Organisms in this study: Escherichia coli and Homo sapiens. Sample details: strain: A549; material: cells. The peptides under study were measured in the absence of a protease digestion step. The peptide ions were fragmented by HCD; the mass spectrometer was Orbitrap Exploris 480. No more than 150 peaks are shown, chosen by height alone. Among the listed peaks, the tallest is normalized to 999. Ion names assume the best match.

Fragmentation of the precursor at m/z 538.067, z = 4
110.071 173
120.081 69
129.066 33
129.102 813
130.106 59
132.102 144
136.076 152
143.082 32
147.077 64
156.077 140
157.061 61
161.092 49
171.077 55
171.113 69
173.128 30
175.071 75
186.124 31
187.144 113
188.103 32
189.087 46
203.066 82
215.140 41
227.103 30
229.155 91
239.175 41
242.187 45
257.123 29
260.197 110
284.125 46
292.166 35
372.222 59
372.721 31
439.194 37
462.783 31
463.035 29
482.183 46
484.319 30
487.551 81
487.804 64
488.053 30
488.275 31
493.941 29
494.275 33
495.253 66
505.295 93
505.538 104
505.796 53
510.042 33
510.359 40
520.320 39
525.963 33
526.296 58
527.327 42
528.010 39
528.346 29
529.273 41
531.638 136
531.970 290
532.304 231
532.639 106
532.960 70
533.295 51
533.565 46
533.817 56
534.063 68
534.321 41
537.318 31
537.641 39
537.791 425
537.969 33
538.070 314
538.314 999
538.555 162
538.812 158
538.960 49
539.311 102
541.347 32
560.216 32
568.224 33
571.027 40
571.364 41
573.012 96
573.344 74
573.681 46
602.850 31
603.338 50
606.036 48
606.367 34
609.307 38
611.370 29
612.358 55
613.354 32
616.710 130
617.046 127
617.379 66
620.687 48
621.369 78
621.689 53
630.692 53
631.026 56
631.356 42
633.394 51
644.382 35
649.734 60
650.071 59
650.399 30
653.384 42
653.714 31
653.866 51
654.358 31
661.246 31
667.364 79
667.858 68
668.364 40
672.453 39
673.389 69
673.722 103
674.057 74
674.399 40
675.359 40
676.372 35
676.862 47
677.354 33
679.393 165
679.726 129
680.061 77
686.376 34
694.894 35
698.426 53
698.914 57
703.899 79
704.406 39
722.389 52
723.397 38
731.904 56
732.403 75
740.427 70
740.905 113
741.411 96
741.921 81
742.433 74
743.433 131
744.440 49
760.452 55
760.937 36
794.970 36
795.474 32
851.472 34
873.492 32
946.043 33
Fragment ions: 132.102 y(1), 260.197 y(2), 187.144 y(3)^2+, 528.010 y(14)^3+, 571.027 y(15)^3+, 616.710 y(16)^3+, 462.783 y(16)^4+, 649.734 y(17)^3+, 487.551 y(17)^4+, 203.066 b(2), 439.194 b(4), 675.359 b(12)^2+, 630.692 b(17)^3+, 673.389 b(18)^3+, 242.187 y(2)-H2O, 284.125 b(3)-H2O, 175.071 a(2), 533.565 parent-H2O^4+, 538.070 parent^4+, 110.071 H immonium, 463.035 y(16)^4+ iso1, 487.804 y(17)^4+ iso1, 488.053 y(17)^4+ iso2, 528.346 y(14)^3+ iso1, 533.817 parent-H2O^4+ iso1, 534.063 parent-H2O^4+ iso2, 571.364 y(15)^3+ iso1, 617.046 y(16)^3+ iso1, 617.379 y(16)^3+ iso2, 631.026 b(17)^3+ iso1, 631.356 b(17)^3+ iso2, 650.071 y(17)^3+ iso1, 673.722 b(18)^3+ iso1, 674.057 b(18)^3+ iso2
Possible identities:
  SDVHEVRKVLGEKGKNIKI	very high, 99%
PTMs: none
Formula: C94H165N29O28
Explained intensity: 22%
Bond coverage: 8 of 18
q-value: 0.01
From protein: Pyruvate kinase PKM (PKM, P14618)
Species: Homo sapiens
Observed mass: 2148.239 Da
Order taken from the database: S1-D2, V6-E12, K13-N16